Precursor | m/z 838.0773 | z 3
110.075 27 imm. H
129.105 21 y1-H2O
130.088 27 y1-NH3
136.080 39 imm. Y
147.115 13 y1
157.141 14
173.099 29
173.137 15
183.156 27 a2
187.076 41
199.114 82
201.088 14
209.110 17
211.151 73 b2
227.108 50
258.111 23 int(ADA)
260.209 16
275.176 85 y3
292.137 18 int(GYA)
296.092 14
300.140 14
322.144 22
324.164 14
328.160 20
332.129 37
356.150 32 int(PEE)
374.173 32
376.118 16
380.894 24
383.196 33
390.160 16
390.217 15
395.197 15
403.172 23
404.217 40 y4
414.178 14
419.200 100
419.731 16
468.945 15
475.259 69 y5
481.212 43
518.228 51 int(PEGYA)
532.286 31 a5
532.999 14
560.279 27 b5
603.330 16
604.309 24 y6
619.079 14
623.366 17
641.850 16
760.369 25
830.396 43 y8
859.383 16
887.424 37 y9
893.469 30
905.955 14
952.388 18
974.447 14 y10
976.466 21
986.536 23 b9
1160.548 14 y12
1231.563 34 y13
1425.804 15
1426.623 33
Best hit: LPEGYALEITGHADASGPEEAEGAK (high)
Mods: none | Formula: C108H166N28O41 | Calculated mass: 2511.1765 Da | Precursor error: +13.3 ppm | Intensity explained: 44% | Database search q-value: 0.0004 | Observed mass: 2511.210 Da | Order taken from the database: L1-P2, E3-Y5, A6-I9, T10-H12, D14-A15, P18-E19, G23-A24

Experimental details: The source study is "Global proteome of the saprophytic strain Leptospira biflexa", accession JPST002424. The study catalogues the global proteome of the saprophytic spirochete Leptospira biflexa serovar Patoc strain Patoc 1 (Paris). It compares the proteome with that of pathogenic Leptospira interrogans by orthology analysis. The runs are gel sections of SDS-PAGE lanes of L. biflexa protein samples. Sample details: organism: Leptospira biflexa; strain: serovar Patoc strain Patoc 1 (Paris); fraction: gel section 9. Digestion: trypsin. Acquisition instrument: Q Exactive.